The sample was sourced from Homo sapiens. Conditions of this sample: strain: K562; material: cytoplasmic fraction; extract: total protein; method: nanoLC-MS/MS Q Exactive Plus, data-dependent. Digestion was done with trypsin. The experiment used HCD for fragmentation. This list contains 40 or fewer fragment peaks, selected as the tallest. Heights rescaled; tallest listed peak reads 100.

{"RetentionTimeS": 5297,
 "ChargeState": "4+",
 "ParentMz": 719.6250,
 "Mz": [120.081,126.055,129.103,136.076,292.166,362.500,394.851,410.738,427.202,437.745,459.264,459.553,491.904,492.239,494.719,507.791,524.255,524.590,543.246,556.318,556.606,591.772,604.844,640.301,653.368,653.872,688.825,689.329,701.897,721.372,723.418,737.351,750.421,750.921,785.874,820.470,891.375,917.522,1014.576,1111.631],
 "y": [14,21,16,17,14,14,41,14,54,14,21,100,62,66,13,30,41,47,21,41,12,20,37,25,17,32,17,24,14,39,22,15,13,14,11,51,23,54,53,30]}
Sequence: YAAC(+57.02)RDPGPPPPPPPPPPPPPPPGLSPR, confident
Calculated monoisotopic mass: 2874.4639 Da; Intensity explained: 52%; Protein: Homeobox protein Hox-B4 (HOXB4, P17483); Protein's organism: Homo sapiens
Fragment matches: 723.418 y7; 820.470 y8; 410.738 y8²⁺; 917.522 y9; 459.264 y9²⁺; 1014.576 y10; 507.791 y10²⁺; 1111.631 y11; 556.318 y11²⁺; 604.844 y12²⁺; 653.368 y13²⁺; 701.897 y14²⁺; 750.421 y15²⁺; 891.375 b8; 494.719 b9²⁺; 543.246 b10²⁺; 591.772 b11²⁺; 640.301 b12²⁺; 688.825 b13²⁺; 737.351 b14²⁺; 785.874 b15²⁺; 292.166 int. PPP; 136.076 imm. Y; 689.329 b13²⁺ M+1; 750.921 y15²⁺ M+1